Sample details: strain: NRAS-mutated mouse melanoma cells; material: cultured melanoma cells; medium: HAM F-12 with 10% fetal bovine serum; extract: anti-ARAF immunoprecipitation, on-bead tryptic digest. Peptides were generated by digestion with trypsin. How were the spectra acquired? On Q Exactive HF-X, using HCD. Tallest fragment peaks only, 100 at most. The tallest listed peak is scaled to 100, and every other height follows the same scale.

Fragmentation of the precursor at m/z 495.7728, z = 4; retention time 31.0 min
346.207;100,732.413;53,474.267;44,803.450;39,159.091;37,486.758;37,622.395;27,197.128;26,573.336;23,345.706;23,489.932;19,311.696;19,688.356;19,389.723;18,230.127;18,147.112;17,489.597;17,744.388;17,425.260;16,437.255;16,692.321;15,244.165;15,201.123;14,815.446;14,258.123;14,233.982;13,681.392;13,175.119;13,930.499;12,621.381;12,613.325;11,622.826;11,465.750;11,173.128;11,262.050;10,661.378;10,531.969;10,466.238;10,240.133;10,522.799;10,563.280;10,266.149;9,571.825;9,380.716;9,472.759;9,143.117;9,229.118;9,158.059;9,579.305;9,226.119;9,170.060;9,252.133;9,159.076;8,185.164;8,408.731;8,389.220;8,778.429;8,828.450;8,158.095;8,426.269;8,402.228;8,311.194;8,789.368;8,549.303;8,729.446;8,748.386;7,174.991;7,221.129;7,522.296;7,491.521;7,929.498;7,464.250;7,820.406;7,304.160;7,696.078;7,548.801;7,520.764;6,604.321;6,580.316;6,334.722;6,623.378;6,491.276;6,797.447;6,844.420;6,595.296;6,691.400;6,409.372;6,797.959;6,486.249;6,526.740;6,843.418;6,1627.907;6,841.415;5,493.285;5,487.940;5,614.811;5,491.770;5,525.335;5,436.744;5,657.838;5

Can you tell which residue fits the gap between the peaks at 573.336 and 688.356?
The distance between the peaks is 115.020, which fits the residue mass of aspartate (D), 115.027.

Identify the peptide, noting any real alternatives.
#1 EEKPPEKVINKDVGIER (0.99)

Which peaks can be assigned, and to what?
158.095 y1-NH3; 175.119 y1; 304.160 y2; 408.731 y7++; 465.750 y8++; 474.267 y4; 491.276 precursor-H2O++++; 491.521 precursor-NH3++++; 491.770 precursor-NH3++++ isotope; 522.296 y9++; 531.969 y14+++; 563.280 b5-H2O; 571.825 y10++; 573.336 y5; 688.356 y6; 691.400 y12-H2O++; 692.321 b6-H2O; 797.447 y14++; 820.406 b7-H2O; 930.499 y8

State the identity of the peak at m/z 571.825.
mz=571.825; ion=y10++; description=the last 10 residues (VINKDVGIER), charge 2+